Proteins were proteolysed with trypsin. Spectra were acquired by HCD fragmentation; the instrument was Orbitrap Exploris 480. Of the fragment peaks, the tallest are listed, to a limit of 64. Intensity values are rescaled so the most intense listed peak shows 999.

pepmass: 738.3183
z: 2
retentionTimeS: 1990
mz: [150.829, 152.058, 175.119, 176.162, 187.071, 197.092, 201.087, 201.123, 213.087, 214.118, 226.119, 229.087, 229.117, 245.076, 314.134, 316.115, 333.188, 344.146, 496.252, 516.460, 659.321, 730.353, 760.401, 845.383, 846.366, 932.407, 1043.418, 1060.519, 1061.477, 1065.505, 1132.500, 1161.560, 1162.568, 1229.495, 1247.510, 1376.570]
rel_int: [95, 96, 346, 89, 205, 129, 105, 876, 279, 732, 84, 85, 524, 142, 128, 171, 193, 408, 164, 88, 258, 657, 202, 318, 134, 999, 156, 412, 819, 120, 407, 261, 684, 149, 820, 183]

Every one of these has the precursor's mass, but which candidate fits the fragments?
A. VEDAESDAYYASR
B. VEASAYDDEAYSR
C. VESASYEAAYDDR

VEDAESDAYYASR, labeled A.

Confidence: 0.99
Labelled peaks:
175.12	y1+
187.07	int(DA)
201.09	int(AE)
201.12	a2+
229.12	b2+
245.08	int(ED)
316.12	int(EDA)
333.19	y3+
344.15	b3+
496.25	y4+
659.32	y5+
730.35	y6+
845.38	y7+
932.41	y8+
1132.50	y10+
1229.50	y11-H2O+
1247.51	y11+
1376.57	y12+